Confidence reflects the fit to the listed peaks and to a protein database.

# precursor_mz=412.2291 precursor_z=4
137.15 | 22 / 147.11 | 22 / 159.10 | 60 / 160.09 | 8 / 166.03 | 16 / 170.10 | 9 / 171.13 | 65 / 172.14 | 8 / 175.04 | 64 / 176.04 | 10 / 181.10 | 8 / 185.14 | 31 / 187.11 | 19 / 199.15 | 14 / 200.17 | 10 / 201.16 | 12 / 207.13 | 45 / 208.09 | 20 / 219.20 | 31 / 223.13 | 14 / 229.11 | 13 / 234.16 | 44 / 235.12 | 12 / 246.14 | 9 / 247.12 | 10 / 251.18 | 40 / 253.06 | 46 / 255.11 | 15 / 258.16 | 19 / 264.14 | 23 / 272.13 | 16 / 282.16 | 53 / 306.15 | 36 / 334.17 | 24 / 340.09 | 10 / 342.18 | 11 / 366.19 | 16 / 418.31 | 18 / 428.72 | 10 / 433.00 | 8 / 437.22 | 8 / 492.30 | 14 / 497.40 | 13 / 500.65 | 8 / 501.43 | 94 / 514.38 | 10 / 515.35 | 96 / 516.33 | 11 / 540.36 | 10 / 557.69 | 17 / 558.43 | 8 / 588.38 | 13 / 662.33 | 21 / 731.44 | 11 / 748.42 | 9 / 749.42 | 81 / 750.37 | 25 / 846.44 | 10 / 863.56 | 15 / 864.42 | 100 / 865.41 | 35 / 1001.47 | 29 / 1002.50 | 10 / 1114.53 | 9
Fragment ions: 159.10 is immonium W; 171.13 is a2; 181.10 is b2-H2O; 185.14 is y1; 199.15 is b2; 258.16 is y4++; 264.14 is y2-H2O; 282.16 is y2; 418.31 is y3; 433.00 is y7++; 501.43 is y8++; 515.35 is y4; 516.33 is y4 isotope; 662.33 is y5; 731.44 is b12++ or y6-H2O; 749.42 is y6; 750.37 is y6 isotope; 846.44 is y7-H2O; 864.42 is y7; 865.41 is y7 isotope; 1001.47 is y8; 1002.50 is y8 isotope; 1114.53 is y9
Call: VVFWLHDSFPK[+8.0142]PR[+10.0083]
Match probability: 99%
Mods: a heavy SILAC label on K11 and a heavy SILAC label on R13; Chemical formula: C68[13C]12H114N14[15N]6O17; Protein: Protein ENL (MLLT1, Q03111)

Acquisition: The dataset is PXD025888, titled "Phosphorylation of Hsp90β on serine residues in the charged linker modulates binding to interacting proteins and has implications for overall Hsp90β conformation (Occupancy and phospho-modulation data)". The sample under study is from Homo sapiens. Acquisition was done on Orbitrap Fusion. Fragment tolerance: 0.5 m/z.